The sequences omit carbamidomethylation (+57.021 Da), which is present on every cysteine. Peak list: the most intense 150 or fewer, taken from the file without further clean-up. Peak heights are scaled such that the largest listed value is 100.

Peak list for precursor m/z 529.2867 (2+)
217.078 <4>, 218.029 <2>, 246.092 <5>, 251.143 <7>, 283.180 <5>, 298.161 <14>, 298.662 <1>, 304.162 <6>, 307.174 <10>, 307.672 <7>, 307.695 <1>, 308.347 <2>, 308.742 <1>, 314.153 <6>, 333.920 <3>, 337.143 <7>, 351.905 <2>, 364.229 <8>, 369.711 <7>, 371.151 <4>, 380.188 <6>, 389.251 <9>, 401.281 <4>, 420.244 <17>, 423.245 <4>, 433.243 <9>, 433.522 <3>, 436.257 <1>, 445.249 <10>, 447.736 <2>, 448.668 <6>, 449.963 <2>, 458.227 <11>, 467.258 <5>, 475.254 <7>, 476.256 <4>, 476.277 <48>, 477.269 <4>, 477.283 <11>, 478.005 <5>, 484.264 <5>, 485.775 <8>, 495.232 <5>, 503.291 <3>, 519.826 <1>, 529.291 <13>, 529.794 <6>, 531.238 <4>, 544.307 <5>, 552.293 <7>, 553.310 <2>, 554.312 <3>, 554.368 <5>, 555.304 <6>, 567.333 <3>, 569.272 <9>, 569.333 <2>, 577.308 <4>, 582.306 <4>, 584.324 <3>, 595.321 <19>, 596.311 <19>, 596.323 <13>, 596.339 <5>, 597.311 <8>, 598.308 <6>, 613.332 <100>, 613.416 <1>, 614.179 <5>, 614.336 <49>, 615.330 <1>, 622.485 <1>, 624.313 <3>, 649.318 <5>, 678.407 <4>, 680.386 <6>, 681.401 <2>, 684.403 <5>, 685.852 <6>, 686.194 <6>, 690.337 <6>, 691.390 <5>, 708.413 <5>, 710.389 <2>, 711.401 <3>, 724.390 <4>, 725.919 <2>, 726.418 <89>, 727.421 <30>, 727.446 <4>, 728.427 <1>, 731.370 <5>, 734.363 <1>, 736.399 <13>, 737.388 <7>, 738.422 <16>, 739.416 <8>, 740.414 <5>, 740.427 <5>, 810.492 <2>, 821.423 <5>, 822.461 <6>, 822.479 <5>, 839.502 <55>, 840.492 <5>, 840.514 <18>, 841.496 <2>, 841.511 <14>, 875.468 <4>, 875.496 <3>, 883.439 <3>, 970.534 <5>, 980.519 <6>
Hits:
#1 SMILHSITR, very strong
Mods: none
Monoisotopic mass: 1056.5750 Da
Share of listed intensity explained: 57%
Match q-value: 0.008
Peak annotations:
ion	m/z
y3	389.25
y4	476.28
y5	613.33
y5^2+	307.17
y6	726.42
y7	839.50
y8	970.53
y8^2+	485.78
b4	445.25
b5	582.31
y5-H2O	595.32
y5-NH3	596.31
y5-H2O^2+	298.16
y6-H2O	708.41
y7-NH3	822.48
y8-NH3^2+	477.27
b3-H2O	314.15
a3	304.16
precursor^2+	529.29
int(ILH)	364.23
y5-H2O^2+ 13C	298.66
y4 13C	477.28
precursor^2+ 13C	529.79
y5-H2O 13C	596.32
y5-NH3 13C	597.31
y5 13C	614.34
y6 13C	727.42
y6 13C2	728.43

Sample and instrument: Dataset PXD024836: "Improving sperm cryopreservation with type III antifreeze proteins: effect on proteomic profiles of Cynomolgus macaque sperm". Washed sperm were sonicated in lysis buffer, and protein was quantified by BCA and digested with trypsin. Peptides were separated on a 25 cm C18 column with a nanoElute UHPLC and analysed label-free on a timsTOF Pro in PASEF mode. Protease for the digest: trypsin. Which instrument? timsTOF Pro.